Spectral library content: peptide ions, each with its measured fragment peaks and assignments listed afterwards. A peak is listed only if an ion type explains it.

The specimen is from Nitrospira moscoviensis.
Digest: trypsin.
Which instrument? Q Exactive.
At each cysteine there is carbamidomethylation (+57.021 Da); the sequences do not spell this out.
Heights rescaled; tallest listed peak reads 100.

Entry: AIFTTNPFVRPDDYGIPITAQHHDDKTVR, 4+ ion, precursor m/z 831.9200
- 249.122; 24 <int FT>
- 332.195; 13 <b3>
- 503.325; 49 <y4>
- 504.253; 28 <y8²⁺>
- 618.354; 24 <y5>
- 648.344; 11 <int PITAQH>
- 654.324; 41 <y11²⁺>
- 733.381; 34 <y6>
- 759.392; 97 <y13²⁺>
- 759.894; 100 <y13²⁺+i>
- 870.443; 48 <y7>
- 893.114; 59 <y23³⁺>
- 925.965; 15 <y16²⁺>
- 931.126; 14 <y24³⁺>
- 964.808; 16 <y25³⁺>
- 965.147; 38 <y25³⁺+i>
- 998.502; 21 <y26³⁺>
- 1007.494; 34 <y8>
- 1047.514; 37 <y27³⁺>
- 1135.556; 11 <y9>
- 1307.637; 21 <y11>
- 1517.774; 36 <y13>
Chance of being right: 99%